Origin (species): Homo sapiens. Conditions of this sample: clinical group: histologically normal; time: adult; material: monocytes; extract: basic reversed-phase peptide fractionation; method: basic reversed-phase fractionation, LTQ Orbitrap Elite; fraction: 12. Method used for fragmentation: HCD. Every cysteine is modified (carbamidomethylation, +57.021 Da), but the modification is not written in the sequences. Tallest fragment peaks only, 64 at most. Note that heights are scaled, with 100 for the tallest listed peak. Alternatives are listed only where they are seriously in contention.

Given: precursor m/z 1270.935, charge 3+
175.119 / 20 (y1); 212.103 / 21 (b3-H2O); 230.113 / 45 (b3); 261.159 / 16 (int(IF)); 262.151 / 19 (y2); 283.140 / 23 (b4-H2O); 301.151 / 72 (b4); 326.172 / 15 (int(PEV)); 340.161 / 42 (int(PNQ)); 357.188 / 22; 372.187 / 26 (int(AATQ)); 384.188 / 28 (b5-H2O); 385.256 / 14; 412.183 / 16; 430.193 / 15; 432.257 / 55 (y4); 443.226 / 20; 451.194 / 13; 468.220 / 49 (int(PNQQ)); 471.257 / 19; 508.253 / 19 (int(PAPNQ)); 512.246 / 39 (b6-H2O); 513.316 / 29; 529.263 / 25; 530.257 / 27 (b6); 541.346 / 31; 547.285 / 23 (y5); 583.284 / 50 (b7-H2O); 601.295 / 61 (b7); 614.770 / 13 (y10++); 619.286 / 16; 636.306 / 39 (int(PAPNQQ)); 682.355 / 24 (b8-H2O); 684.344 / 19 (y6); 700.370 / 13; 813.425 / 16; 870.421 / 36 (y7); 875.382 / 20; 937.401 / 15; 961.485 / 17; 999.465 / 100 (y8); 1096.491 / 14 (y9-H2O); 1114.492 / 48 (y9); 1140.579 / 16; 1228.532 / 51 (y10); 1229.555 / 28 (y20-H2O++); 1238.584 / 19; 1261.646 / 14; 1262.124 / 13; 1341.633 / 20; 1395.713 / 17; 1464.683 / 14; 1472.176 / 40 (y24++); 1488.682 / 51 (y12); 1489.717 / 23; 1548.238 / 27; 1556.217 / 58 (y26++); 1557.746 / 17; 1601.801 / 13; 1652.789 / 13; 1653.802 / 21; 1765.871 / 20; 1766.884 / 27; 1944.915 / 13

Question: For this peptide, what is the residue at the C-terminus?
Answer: Arginine (R)

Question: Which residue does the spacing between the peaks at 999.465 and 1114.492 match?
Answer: Delta = 115.027; match: asparagine (N) with deamidation (residue mass 115.027).

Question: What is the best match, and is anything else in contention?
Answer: SAAATQAVPAPNQQPEVFCNQIFINN[Deamidated]EWHDAVSR
Probability: 98%